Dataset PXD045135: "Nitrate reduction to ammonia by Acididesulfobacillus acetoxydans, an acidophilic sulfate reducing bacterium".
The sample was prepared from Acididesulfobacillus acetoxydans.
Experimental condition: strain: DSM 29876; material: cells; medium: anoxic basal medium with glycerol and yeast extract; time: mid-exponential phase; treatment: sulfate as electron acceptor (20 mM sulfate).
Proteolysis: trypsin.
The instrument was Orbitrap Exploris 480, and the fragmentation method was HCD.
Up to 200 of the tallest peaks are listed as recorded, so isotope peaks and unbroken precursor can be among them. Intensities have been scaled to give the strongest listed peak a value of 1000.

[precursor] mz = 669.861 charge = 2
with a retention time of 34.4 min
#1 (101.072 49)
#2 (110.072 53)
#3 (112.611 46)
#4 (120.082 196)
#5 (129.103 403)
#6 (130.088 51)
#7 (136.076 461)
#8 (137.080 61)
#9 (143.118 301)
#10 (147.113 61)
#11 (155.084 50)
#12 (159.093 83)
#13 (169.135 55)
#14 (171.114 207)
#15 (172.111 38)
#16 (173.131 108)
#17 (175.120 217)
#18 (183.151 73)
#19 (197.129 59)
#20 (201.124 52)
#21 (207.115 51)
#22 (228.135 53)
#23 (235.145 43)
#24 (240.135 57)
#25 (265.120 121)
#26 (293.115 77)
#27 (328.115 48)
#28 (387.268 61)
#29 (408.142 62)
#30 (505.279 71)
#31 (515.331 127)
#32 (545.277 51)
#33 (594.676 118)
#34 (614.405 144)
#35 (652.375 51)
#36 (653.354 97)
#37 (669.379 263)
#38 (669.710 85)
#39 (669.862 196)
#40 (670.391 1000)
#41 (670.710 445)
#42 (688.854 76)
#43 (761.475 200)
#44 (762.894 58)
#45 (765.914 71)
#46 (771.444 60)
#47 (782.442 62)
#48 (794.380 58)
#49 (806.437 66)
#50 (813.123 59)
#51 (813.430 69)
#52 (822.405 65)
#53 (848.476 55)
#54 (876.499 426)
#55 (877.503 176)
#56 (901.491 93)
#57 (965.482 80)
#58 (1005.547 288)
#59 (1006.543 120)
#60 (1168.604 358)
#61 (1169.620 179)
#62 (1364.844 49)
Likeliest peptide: AVYEDFVQLVR, 99%
Elemental formula: C62H95N15O18
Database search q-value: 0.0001
From protein: Methyltransferase (DEACI_1278, A0A8S0Y2C6)
Precursor neutral mass: 1337.707 Da
Explained peaks: 101.07 = imm(Q), 120.08 = imm(F), 136.08 = imm(Y), 137.08 = imm(Y) 13C, 143.12 = a(2), 171.11 = b(2), 175.12 = y(1), 228.14 = internal VQ, 265.12 = internal YE-CO, 293.12 = internal YE, 387.27 = y(3), 408.14 = internal YED, 515.33 = y(4), 614.41 = y(5), 669.86 = precursor 2+, 761.48 = y(6), 876.50 = y(7), 877.50 = y(7) 13C, 1005.55 = y(8), 1006.54 = y(8) 13C, 1168.60 = y(9)